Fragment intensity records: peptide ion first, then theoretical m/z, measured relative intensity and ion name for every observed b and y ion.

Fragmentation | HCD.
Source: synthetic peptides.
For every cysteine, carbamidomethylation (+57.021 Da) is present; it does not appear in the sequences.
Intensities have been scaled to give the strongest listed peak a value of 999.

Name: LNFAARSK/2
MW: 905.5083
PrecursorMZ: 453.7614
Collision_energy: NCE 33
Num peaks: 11
147.1128 40 y1
228.1343 490 b2
234.1448 30 y2
340.1979 110 y6 2+
375.2027 60 b3
390.2459 60 y3
397.2194 110 y7 2+
461.2831 410 y4
532.3202 759 y5
679.3886 999 y6
793.4315 440 y7

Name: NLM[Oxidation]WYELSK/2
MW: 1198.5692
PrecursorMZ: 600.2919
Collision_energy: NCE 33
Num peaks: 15
147.1128 210 y1
228.1343 340 b2
234.1448 440 y2
320.1711 10 y5 2+
347.2289 350 y3
375.1697 290 b3
476.2715 350 y4
486.7284 60 y7 2+
543.2704 40 y8 2+
561.2490 20 b4
639.3348 609 y5
724.3123 10 b5
825.4141 999 y6
972.4495 519 y7
1085.5336 20 y8

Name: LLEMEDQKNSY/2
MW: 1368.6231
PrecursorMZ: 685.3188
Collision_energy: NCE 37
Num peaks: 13
182.0812 280 y1
227.1754 999 b2
269.1132 160 y2
356.2180 310 b3
383.1561 40 y3
442.1932 40 y7 2+
511.2511 320 y4
639.3097 80 y5
754.3366 60 y6
883.3792 50 y7
1014.4197 40 y8
1101.5245 10 b9
1143.4623 30 y9

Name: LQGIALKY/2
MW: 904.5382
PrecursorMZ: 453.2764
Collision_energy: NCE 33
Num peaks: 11
182.0812 160 y1
242.1499 999 b2
299.1714 180 b3
310.1761 739 y2
412.2554 20 b4
423.2602 150 y3
483.2926 30 b5
494.2973 190 y4
607.3813 30 y5
664.4028 340 y6
792.4614 60 y7

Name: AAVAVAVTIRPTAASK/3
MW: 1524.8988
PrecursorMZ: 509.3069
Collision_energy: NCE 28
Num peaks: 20
143.0815 120 b2
147.1128 50 y1
234.1448 30 y2
242.1499 190 b3
313.1870 80 b4
412.2554 20 b5
422.2560 10 y8 2+
472.7798 50 y9 2+
522.3140 120 y10 2+
557.8326 410 y11 2+
574.3195 20 y6
607.3668 619 y12 2+
642.8853 999 y13 2+
692.4196 360 y14 2+
727.9381 40 y15 2+
730.4206 10 y7
843.5047 10 y8
944.5524 50 y9
1043.6207 20 y10
1114.6578 30 y11

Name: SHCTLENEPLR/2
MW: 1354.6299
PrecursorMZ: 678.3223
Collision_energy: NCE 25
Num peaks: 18
175.1190 60 y1
225.0982 999 b2
385.1289 270 b3
385.2558 150 y3
486.1765 80 b4
514.2984 40 y4
566.2768 40 y9 2+
599.2606 70 b5
628.3413 120 y5
634.8062 230 y10 2+
728.3032 80 b6
757.3839 210 y6
842.3461 30 b7
870.4680 160 y7
971.3887 90 b8
971.5156 380 y8
1131.5463 919 y9
1181.5255 30 b10

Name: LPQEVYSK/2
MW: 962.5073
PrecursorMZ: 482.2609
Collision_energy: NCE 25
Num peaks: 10
147.1128 10 y1
211.1441 30 b2
234.1448 20 y2
377.1925 20 y6 2+
397.2082 20 y3
425.7189 999 y7 2+
496.2766 20 y4
625.3192 50 y5
753.3777 120 y6
850.4305 130 y7

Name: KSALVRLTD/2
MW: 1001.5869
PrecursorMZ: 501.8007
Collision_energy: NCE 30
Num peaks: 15
134.0448 10 y1
216.1343 80 b2
235.0925 40 y2
287.1714 20 b3
328.2161 10 b6 2+
384.7581 20 b7 2+
400.2554 30 b4
435.2820 90 b8 2+
499.3239 20 b5
504.2776 80 y4
603.3461 170 y5
655.4250 10 b6
716.4301 160 y6
787.4672 420 y7
874.4993 999 y8